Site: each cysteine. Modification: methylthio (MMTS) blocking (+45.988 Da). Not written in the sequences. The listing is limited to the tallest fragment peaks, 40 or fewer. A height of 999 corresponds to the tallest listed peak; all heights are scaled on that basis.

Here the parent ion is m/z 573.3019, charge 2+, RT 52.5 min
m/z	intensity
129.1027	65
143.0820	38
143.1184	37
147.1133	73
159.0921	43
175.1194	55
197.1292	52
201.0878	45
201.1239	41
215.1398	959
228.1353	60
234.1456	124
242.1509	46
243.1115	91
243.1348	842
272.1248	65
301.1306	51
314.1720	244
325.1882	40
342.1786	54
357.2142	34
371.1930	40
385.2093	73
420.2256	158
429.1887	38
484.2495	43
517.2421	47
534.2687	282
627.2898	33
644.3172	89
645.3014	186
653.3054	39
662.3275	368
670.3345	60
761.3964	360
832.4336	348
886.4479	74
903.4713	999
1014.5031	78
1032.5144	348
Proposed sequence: IEAAVQNWSK
Reliability: confident, 99%
Competing matches: nothing close
Modified residues: none
Formula: C51H80N14O16
Precursor mass error: +1.4 ppm
Bond coverage: 9 of 9
Source protein: Sucrose-phosphate synthase 1 (SPS1, Q94BT0)
Residues: 729-738
Species: Arabidopsis thaliana
Neutral mass: 1144.589 Da
Residues whose order the peaks leave open: none
Labelled peaks: y(1)-H2O = 129.1027, int. AA = 143.0820, y(1) = 147.1133, immonium W = 159.0921, int. EA = 201.0878, a(2) = 215.1398, int. VQ = 228.1353, y(2) = 234.1456, int. AAV = 242.1509, int. QN = 243.1115, b(2) = 243.1348, int. EAA = 272.1248, int. NW = 301.1306, b(3) = 314.1720, int. VQN = 342.1786, a(4) = 357.2142, int. EAAV = 371.1930, b(4) = 385.2093, y(3) = 420.2256, int. QNW = 429.1887, y(4)-NH3 = 517.2421, y(4) = 534.2687, y(5)-H2O = 644.3172, y(5)-NH3 = 645.3014, y(5) = 662.3275, y(6) = 761.3964, y(7) = 832.4336, y(8)-NH3 = 886.4479, y(8) = 903.4713, y(9)-H2O = 1014.5031, y(9) = 1032.5144

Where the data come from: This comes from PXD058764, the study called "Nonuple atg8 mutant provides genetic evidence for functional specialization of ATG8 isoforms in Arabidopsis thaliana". Organism(s): Arabidopsis thaliana. The sample: strain: Col-0; material: seedlings, 7-day-old; extract: streptavidin pull-down of biotinylated proteins, on-bead trypsin digest. The digestion used trypsin. For these measurements the instrument was Orbitrap Exploris 480 and fragmentation was done by HCD.